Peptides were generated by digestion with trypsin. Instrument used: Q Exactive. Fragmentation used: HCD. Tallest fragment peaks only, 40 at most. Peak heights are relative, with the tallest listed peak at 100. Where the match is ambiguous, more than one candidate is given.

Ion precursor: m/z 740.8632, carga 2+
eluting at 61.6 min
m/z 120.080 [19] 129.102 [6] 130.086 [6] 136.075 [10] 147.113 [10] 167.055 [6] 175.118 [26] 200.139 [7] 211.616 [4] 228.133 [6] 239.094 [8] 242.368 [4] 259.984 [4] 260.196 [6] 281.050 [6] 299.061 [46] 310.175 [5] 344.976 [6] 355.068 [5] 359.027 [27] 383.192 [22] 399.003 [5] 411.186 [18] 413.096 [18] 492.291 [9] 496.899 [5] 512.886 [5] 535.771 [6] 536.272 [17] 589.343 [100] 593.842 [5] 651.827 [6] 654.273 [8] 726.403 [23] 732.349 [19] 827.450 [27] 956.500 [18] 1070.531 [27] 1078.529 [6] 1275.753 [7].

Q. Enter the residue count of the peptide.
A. 13 residues.

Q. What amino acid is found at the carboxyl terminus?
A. Arginine (R)

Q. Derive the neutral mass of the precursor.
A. 1479.712 Da, found by subtracting 1.00728 from the m/z and multiplying the difference by 2.

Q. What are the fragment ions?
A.
imm. F: 120.08
y1: 175.12
internal IN-CO: 200.14
internal IN: 228.13
a4: 383.19
b4: 411.19
y4: 492.29
y9++: 535.77
y5: 589.34
b6: 654.27
y6: 726.40
prec-NH3++: 732.35
y7: 827.45
y8: 956.50
y9: 1070.53

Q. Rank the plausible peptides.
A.
1. [Gln->pyro-Glu]-QDAINETHPFGIR (firm, 99%)

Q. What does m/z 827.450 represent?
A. The signal at m/z 827.450 corresponds to y7, namely the last 7 residues (THPFGIR), charge 1+.

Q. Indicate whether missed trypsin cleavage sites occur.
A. There are none.